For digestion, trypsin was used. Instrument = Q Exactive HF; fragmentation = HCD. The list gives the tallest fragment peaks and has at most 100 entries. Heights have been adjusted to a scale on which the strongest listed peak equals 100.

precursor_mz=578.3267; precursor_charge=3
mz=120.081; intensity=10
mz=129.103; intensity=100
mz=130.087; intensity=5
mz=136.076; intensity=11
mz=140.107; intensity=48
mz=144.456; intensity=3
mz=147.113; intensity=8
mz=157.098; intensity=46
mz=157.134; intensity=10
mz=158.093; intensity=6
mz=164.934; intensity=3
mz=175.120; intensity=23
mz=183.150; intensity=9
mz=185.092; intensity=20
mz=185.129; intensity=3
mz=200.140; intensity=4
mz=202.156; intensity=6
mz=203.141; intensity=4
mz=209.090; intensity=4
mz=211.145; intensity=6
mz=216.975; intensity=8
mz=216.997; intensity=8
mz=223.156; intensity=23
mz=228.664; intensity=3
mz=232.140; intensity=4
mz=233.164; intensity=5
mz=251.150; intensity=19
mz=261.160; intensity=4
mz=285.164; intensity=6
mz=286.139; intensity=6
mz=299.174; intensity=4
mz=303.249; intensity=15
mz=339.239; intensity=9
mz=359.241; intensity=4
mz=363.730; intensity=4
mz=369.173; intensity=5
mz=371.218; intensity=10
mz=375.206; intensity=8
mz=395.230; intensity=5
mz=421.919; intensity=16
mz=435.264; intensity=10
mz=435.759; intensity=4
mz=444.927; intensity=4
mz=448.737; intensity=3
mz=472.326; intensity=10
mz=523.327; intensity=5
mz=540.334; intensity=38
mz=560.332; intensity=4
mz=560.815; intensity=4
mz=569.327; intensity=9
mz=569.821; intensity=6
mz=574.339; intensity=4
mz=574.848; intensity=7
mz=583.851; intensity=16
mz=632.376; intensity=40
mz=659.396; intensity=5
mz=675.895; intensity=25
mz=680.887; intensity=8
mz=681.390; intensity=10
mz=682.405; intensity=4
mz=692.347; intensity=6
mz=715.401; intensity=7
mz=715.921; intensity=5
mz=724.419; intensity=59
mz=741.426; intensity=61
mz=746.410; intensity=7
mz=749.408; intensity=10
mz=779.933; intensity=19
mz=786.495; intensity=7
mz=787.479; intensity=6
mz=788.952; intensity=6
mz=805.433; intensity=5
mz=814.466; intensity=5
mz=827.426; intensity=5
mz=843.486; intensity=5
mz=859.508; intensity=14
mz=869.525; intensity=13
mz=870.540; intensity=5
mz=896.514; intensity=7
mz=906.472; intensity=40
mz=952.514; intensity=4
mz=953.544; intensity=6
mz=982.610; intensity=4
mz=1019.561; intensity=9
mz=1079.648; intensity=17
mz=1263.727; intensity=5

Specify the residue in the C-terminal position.
R (arginine).

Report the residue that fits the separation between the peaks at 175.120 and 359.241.
The distance between the peaks is 184.121, which fits the residue mass of lysine (K) with propionylation, 184.121.

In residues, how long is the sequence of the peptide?
Residues: 16.

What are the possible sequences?
GVEPSPSPIKPGDIK[Propionyl]R - good

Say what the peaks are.
175.12,y1
359.24,y2
472.33,y3
741.43,y6
371.22,y6^2+
869.53,y7
435.26,y7^2+
982.61,y8
1079.65,y9
540.33,y9^2+
583.85,y10^2+
632.38,y11^2+
675.90,y12^2+
724.42,y13^2+
157.10,b2
286.14,b3
779.93,b15^2+
158.09,y1-NH3
574.85,y10-H2O^2+
129.10,a2
183.15,int(PI-CO)
185.09,int(PS)
211.15,int(PI)
339.24,int(PIK)
395.23,int(PSPI)
523.33,int(PSPIK)

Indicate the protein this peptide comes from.
Ubiquitin recognition factor in ER-associated degradation protein 1 (UFD1, Q92890), residues 241 to 256.

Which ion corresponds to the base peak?
The peak at m/z 129.103 is assigned to a2, which represents the first 2 residues (GV), charge 1+, minus CO.